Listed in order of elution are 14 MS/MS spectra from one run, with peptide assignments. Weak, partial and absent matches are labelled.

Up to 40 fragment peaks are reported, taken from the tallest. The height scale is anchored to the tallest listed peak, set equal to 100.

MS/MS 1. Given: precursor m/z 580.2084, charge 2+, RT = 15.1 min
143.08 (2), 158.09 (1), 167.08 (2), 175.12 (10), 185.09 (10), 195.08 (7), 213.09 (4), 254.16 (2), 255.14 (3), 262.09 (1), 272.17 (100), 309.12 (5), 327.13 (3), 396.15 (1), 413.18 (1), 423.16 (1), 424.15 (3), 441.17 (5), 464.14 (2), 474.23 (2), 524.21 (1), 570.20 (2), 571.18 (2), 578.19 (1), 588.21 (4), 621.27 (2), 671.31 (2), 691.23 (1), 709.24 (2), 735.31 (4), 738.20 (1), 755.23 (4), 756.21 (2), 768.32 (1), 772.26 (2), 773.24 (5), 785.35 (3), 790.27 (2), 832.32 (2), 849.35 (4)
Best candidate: (+42.01)-S(+79.97)TNNM(+15.99)SDPR
Certainty: leaning, 65%
Other possibilities: (+42.01)-ST(+79.97)NNM(+15.99)SDPR (doubtful, 35%)
Positional isomers that this scan does not fully resolve.
Observed mass: 1158.402 Da
Identified fragments under the best match:
158.09  y1-17
175.12  y1
213.09  b2-98
254.16  y2-18
255.14  y2-17
262.09  int(NM(+15.99))
272.17  y2
327.13  b3-98
441.17  b4-98
464.14  int(NM(+15.99)SD)
474.23  y4
588.21  b5-98
621.27  y5
671.31  y6-64
735.31  y6
785.35  y7-64
790.27  b7-98
832.32  y7-17
849.35  y7

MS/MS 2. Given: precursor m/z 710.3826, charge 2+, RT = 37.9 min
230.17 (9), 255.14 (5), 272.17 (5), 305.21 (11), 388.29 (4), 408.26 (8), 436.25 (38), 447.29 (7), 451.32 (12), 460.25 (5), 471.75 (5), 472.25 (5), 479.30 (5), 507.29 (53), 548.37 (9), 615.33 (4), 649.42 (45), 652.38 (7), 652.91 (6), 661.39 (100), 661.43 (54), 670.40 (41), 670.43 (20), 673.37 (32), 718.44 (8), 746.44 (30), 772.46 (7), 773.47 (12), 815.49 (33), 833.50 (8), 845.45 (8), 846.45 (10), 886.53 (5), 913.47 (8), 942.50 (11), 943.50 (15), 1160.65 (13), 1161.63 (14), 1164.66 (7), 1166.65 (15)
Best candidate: (+304.21)-MAPS(+79.97)PTK(+304.21)
Certainty: confident, 98%
Modified residues: a TMTpro tag on the N-terminus, phosphorylation on S4 and a TMTpro tag on K7
Matched intensity: 52%
Bonds covered: 4 of 6
Observed mass: 1418.751 Da
Identified fragments:
305.21  cleaved tag
408.26  a1
436.25  b1
451.32  y1
479.30  a2
507.29  b2
649.42  y3
661.39  prec-98^2
673.37  b4-98
718.44  y4-98
815.49  y5-98
886.53  y6-98
913.47  y5

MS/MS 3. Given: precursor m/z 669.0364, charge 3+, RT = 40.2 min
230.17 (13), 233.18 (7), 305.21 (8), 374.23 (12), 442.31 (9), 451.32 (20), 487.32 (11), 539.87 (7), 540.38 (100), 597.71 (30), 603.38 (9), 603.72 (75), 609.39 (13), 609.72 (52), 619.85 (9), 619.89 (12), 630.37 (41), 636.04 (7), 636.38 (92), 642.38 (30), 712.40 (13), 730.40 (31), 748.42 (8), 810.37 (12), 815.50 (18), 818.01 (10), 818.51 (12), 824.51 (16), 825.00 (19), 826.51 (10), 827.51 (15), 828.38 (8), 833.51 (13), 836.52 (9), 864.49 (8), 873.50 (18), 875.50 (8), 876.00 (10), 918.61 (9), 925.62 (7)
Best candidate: (+304.21)-S(+79.97)LSSS(+79.97)PVK(+304.21)K(+304.21)
Certainty: doubtful, 30%
Other possibilities: (+304.21)-S(+79.97)LS(+79.97)SSPVK(+304.21)K(+304.21) (doubtful, 25%); (+304.21)-S(+79.97)LSS(+79.97)SPVK(+304.21)K(+304.21) (doubtful, 15%); (+304.21)-SLS(+79.97)SS(+79.97)PVK(+304.21)K(+304.21) (doubtful, 10%)
Positional isomers that this scan does not fully resolve.
Observed mass: 2004.087 Da
Identified fragments under the best match:
305.21  cleaved tag
442.31  y2^2
451.32  y1
487.32  b2-98
540.38  y4^2
636.38  prec-98^3
828.38  b5-98

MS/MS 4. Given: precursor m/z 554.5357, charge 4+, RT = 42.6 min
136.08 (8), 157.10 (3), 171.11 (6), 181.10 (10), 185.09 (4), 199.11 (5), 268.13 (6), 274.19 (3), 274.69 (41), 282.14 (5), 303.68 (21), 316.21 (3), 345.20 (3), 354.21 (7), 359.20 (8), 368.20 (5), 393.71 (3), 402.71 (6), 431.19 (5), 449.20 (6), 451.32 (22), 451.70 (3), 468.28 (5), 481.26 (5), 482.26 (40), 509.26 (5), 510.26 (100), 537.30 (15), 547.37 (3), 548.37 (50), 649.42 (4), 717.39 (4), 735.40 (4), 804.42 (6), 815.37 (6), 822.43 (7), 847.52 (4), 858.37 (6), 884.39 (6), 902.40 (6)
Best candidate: (+304.21)-YS(+79.97)PTSPTYSPTTPK(+304.21)
Certainty: confident, 99%
Modified residues: a TMTpro tag on the N-terminus, phosphorylation on S2 and a TMTpro tag on K14
Matched intensity: 40%
Bonds covered: 5 of 13
Observed mass: 2214.114 Da
Identified fragments:
136.08  immonium Y
274.69  y2^2
316.21  y3-18^2
449.20  int(SPTY)
451.32  y1
468.28  b1
537.30  b2-98
548.37  y2
649.42  y3
735.40  b4-98
815.37  b4-18
822.43  b5-98
847.52  y5
902.40  b5-18

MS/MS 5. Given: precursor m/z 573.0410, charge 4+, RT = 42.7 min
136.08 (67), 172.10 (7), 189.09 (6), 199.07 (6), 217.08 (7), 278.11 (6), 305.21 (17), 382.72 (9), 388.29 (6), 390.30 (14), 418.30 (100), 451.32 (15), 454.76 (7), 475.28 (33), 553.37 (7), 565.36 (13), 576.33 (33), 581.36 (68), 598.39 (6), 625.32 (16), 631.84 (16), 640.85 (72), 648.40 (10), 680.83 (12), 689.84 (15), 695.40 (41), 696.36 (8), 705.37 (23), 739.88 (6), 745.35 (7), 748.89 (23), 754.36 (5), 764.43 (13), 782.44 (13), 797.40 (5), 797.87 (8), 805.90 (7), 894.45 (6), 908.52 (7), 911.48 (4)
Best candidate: (+304.21)-LYNSEESRPYT(+79.97)NK(+304.21)
Certainty: fairly confident, 95%
Modified residues: a TMTpro tag on the N-terminus, phosphorylation on T11 and a TMTpro tag on K13
Matched intensity: 87%
Bonds covered: 8 of 12
Observed mass: 2288.135 Da
Identified fragments:
136.08  immonium Y
189.09  int(SE-28)
199.07  int(SE-18)
217.08  int(SE)
278.11  int(YN)
305.21  cleaved tag
390.30  a1
418.30  b1
451.32  y1
454.76  y5-98^2
553.37  a2
565.36  y2
576.33  y7-98^2
581.36  b2
625.32  y7^2
640.85  y8-98^2
648.40  y3-98
680.83  y8-18^2
689.84  y8^2
695.40  b3
705.37  y9-98^2
745.35  y9-18^2
748.89  y10-98^2
754.36  y9^2
764.43  b4-18
782.44  b4
797.87  y10^2
805.90  y11-98^2
894.45  b5-17
908.52  y5-98
911.48  b5

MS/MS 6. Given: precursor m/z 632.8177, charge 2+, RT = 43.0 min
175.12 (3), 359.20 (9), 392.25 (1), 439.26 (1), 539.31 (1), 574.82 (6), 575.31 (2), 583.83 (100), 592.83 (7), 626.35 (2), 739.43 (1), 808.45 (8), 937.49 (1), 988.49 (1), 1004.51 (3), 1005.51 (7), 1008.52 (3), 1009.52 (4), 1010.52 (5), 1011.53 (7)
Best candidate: (+304.21)-SFSIS(+79.97)PSR
Certainty: confident, 99%
Modified residues: a TMTpro tag on the N-terminus and phosphorylation on S5
Matched intensity: 73%
Bonds covered: 6 of 7
Observed mass: 1263.621 Da
Identified fragments:
175.12  y1
359.20  y3
392.25  b1
539.31  b2
583.83  prec-98^2
626.35  b3
739.43  b4
808.45  b5-98

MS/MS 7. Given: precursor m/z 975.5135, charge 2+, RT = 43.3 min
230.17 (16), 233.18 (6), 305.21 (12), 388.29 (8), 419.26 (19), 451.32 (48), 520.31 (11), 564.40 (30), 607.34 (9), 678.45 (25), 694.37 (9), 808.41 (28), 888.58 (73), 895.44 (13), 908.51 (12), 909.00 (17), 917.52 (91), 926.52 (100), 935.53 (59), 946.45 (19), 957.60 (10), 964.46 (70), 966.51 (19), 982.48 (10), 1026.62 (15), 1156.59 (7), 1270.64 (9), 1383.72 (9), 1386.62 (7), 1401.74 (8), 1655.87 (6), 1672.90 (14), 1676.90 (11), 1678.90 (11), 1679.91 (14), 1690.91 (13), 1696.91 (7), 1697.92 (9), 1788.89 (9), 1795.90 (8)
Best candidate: (+304.21)-NTSSNSS(+79.97)PLNLK(+304.21)
Certainty: confident, 99%
Modified residues: a TMTpro tag on the N-terminus, phosphorylation on S7 and a TMTpro tag on K12
Matched intensity: 56%
Bonds covered: 10 of 11
Observed mass: 1949.012 Da
Identified fragments:
305.21  cleaved tag
419.26  b1
451.32  y1
520.31  b2
564.40  y2
607.34  b3
678.45  y3
694.37  b4
808.41  b5
888.58  y5
895.44  b6
926.52  prec-98^2
957.60  y6-98
964.46  b7-98
966.51  prec-18^2
1386.62  b10
1401.74  b11-98

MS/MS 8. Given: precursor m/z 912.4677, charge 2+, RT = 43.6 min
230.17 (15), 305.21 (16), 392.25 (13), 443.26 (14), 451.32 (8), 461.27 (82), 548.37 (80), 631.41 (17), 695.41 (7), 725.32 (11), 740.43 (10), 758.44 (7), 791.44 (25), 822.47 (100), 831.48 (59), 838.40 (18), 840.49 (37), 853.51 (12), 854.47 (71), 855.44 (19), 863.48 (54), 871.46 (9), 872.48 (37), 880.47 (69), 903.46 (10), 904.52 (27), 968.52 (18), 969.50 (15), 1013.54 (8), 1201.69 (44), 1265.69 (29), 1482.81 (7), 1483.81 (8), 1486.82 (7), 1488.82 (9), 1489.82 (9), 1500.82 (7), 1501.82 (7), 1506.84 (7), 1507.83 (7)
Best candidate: (+304.21)-SS(+79.97)PSIIC(+57.02)M(+15.99)PK(+304.21)
Certainty: confident, 99%
Modified residues: a TMTpro tag on the N-terminus, phosphorylation on S2, carbamidomethylation on C7, oxidation on M8 and a TMTpro tag on K10
Matched intensity: 56%
Bonds covered: 7 of 9
Observed mass: 1822.921 Da
Identified fragments:
305.21  cleaved tag
392.25  b1
451.32  y1
461.27  b2-98
548.37  y2
631.41  y3-64
695.41  y3
725.32  b4-18
758.44  b5-98
791.44  y4-64
838.40  b5-18
855.44  y4
863.48  prec-98^2
880.47  prec-64^2
903.46  prec-18^2
904.52  y5-64
968.52  y5
969.50  b6
1201.69  y8-64
1265.69  y8

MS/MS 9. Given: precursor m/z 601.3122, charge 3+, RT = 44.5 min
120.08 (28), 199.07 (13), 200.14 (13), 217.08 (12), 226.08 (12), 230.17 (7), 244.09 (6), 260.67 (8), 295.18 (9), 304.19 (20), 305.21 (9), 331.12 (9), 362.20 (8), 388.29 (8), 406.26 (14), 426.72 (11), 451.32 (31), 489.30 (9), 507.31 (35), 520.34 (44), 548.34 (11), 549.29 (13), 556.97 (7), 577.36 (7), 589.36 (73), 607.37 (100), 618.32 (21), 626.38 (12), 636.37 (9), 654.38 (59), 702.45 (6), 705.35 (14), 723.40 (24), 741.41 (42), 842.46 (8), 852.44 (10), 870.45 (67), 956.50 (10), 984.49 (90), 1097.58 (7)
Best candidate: (+304.21)-TTFSENLSS(+79.97)K(+304.21)
Certainty: confident, 99%
Modified residues: a TMTpro tag on the N-terminus, phosphorylation on S9 and a TMTpro tag on K10
Matched intensity: 81%
Bonds covered: 9 of 9
Observed mass: 1800.915 Da
Identified fragments:
120.08  immonium F
199.07  int(SE-18)
217.08  int(SE)
226.08  int(EN-18)
244.09  int(EN)
260.67  y2-98^2
304.19  y3-98^2
305.21  cleaved tag
331.12  int(SEN)
406.26  b1
451.32  y1
489.30  b2-18
507.31  b2
520.34  y2-98
607.37  y3-98
618.32  y2
626.38  a3
636.37  b3-18
654.38  b3
705.35  y3
723.40  b4-18
741.41  b4
842.46  a5
852.44  b5-18
870.45  b5
956.50  a6
984.49  b6
1097.58  b7

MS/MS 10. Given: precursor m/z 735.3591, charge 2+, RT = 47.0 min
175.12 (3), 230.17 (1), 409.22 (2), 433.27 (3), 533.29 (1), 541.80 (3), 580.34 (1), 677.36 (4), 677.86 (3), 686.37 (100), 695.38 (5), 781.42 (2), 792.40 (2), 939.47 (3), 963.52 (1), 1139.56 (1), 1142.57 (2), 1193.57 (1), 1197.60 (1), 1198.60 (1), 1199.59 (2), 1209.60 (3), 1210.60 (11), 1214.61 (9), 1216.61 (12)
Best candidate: (+304.21)-QFSNIS(+79.97)FSR
Certainty: fairly confident, 95%
Modified residues: a TMTpro tag on the N-terminus and phosphorylation on S6
Matched intensity: 66%
Bonds covered: 5 of 8
Observed mass: 1468.704 Da
Identified fragments:
175.12  y1
409.22  y3
433.27  b1
580.34  b2
686.37  prec-98^2
781.42  b4
792.40  y7-98
939.47  y8-98
963.52  b6-98

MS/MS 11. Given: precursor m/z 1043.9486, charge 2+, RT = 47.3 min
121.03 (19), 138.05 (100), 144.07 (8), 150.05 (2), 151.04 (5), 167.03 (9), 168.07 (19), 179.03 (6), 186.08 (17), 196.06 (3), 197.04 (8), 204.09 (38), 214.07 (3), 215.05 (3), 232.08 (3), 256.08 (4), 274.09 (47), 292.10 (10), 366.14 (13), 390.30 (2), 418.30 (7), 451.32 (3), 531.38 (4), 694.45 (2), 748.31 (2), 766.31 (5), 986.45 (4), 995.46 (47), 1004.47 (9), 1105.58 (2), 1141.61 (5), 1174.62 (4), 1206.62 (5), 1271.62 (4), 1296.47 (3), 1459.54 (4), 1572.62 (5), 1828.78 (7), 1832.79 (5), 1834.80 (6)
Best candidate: (+304.21)-LLYGC(+57.02)AGS(+79.97)DSEC(+57.02)SAGR
Certainty: leaning, 75%
Other possibilities: (+304.21)-LLYGC(+57.02)AGSDS(+79.97)EC(+57.02)SAGR (doubtful, 5%); (+304.21)-LLY(+79.97)GC(+57.02)AGSDSEC(+57.02)SAGR (doubtful, 5%); (+304.21)-LLYGC(+57.02)AGSDSEC(+57.02)S(+79.97)AGR (doubtful, 5%)
Positional isomers that this scan does not fully resolve.
Observed mass: 2085.883 Da
Identified fragments under the best match:
390.30  a1
418.30  b1
531.38  b2
694.45  b3
748.31  y7-18
766.31  y7

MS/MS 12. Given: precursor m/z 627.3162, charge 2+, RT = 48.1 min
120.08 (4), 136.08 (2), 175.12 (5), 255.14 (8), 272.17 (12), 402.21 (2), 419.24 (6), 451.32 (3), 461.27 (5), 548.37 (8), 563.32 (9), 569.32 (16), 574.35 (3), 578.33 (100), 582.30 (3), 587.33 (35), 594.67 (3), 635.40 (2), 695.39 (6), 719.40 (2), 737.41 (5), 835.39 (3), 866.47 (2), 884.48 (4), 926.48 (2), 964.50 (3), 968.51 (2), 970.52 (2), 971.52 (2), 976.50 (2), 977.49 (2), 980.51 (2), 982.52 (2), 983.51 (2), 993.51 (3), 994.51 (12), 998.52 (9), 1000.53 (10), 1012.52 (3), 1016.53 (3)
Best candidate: (+304.21)-S(+79.97)SLYFPR
Certainty: tentative, 50%
Other possibilities: (+304.21)-SS(+79.97)LYFPR (tentative, 50%)
Positional isomers that this scan does not fully resolve.
Observed mass: 1252.618 Da
Identified fragments under the best match:
120.08  immonium F
136.08  immonium Y
175.12  y1
255.14  y2-17
272.17  y2
402.21  y3-17
419.24  y3
461.27  b2-98
574.35  b3-98
578.33  prec-98^2
582.30  y4
695.39  y5
737.41  b4-98
835.39  b4
884.48  b5-98

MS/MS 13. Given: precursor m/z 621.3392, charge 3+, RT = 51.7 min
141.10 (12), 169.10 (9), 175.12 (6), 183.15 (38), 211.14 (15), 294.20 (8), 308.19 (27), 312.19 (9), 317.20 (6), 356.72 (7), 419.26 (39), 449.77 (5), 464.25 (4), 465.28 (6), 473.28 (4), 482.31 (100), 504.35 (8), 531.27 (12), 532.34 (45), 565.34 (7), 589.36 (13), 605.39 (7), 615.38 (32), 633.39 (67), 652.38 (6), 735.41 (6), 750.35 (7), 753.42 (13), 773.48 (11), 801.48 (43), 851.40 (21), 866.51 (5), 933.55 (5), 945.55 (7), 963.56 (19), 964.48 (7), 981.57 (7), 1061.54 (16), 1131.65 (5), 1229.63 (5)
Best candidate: (+304.21)-NLTPAPLTST(+79.97)PPLR
Certainty: fairly confident, 90%
Other possibilities: (+304.21)-NLTPAPLTS(+79.97)TPPLR (doubtful, 5%)
Positional isomers that this scan does not fully resolve.
Modified residues: a TMTpro tag on the N-terminus and phosphorylation on T10
Matched intensity: 85%
Bonds covered: 9 of 13
Observed mass: 1860.996 Da
Identified fragments under the best match:
141.10  int(PA-28)
169.10  int(PA)
175.12  y1
183.15  int(PL-28)
211.14  int(PL)
312.19  int(LTP)
419.26  b1
465.28  y4-17
482.31  y4
504.35  a2
531.27  y9^2
532.34  b2
565.34  y5-98
605.39  a3
615.38  b3-18
633.39  b3
652.38  y6-98
750.35  y6
753.42  y7-98
773.48  a5
801.48  b5
851.40  y7
866.51  y8-98
963.56  y9-98
964.48  y8
1061.54  y9
1131.65  y11-98
1229.63  y11

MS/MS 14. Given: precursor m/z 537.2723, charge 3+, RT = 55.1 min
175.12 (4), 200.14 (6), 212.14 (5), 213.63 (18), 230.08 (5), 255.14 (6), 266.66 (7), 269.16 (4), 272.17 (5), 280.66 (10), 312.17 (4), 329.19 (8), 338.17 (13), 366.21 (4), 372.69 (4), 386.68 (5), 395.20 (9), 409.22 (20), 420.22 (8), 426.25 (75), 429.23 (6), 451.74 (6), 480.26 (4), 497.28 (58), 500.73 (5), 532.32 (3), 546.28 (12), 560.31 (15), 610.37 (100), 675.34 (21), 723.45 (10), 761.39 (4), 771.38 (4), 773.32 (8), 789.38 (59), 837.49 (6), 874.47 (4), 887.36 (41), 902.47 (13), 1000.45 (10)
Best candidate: (+304.21)-S(+79.97)WDNILAPGPR
Certainty: confident, 99%
Modified residues: a TMTpro tag on the N-terminus and phosphorylation on S1
Matched intensity: 80%
Bonds covered: 8 of 10
Observed mass: 1608.795 Da
Identified fragments:
175.12  y1
213.63  y4^2
230.08  int(DN)
255.14  y2-17
272.17  y2
312.17  y3-17
329.19  y3
409.22  y4-17
426.25  y4
480.26  y5-17
497.28  y5
560.31  b2-98
610.37  y6
675.34  b3-98
723.45  y7
773.32  b3
789.38  b4-98
837.49  y8
887.36  b4
902.47  b5-98
1000.45  b5

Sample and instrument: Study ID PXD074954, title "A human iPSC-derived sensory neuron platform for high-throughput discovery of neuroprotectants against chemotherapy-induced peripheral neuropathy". Taxon: Homo sapiens. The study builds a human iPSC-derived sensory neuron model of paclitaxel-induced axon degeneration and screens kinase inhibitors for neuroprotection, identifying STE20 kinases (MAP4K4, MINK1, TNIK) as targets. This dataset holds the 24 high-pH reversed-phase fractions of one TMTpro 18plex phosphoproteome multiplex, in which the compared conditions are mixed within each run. Experimental condition: run type: fraction series; extract: Fe-NTA phosphopeptide enrichment; fraction: 13. Peptides were generated by digestion with trypsin. Recorded with HCD fragmentation (instrument: Orbitrap Ascend).